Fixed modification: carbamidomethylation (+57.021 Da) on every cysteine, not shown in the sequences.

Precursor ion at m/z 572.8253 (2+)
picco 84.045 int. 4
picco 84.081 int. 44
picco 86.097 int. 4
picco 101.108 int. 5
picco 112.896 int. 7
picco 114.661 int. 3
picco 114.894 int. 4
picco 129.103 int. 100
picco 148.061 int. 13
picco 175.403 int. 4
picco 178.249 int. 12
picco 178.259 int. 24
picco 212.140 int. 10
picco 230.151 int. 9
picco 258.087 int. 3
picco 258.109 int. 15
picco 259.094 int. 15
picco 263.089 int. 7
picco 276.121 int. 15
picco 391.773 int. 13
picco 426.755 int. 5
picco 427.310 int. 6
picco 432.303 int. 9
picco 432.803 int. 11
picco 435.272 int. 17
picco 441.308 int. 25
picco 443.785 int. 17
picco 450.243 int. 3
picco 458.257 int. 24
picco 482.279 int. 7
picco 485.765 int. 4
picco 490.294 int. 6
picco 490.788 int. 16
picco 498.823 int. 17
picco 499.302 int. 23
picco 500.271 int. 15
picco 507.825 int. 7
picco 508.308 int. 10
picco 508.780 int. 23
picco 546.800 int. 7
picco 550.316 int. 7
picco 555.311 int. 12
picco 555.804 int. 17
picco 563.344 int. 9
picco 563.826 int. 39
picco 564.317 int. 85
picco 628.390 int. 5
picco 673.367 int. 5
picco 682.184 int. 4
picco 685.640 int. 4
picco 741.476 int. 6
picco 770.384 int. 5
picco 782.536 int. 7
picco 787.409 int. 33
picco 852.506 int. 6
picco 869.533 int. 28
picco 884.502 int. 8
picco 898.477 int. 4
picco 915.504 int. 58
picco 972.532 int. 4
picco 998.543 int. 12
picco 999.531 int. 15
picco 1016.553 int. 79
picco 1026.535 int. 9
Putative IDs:
  KTKNRLQQE [secure]
Error: +0.0 ppm
Intensity explained: 63%
Cleavages seen: 8 of 8
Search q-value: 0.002
Precursor neutral mass: 1143.636 Da
Assigned peaks: 148.061 = y1, 276.121 = y2, 673.367 = y5, 787.409 = y6, 915.504 = y7, 458.257 = y7^2, 1016.553 = y8, 508.780 = y8^2, 230.151 = b2, 628.390 = b5, 741.476 = b6, 869.533 = b7, 435.272 = b7^2, 499.302 = b8^2, 258.109 = y2-H2O, 259.094 = y2-NH3, 770.384 = y6-NH3, 898.477 = y7-NH3, 998.543 = y8-H2O, 999.531 = y8-NH3, 500.271 = y8-NH3^2, 212.140 = b2-H2O, 852.506 = b7-NH3, 426.755 = b7-NH3^2, 490.294 = b8-H2O^2, 490.788 = b8-NH3^2, 101.108 = a1, 563.826 = prec-H2O^2, 564.317 = prec-NH3^2, 84.045 = imm. E-H2O, 84.081 = imm. K-NH3, 86.097 = imm. L/I

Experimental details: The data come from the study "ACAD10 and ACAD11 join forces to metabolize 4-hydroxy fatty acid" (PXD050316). Species of origin: Homo sapiens. The protease used was Glu-C. Fragmentation by HCD; spectra measured on Orbitrap Fusion Lumos.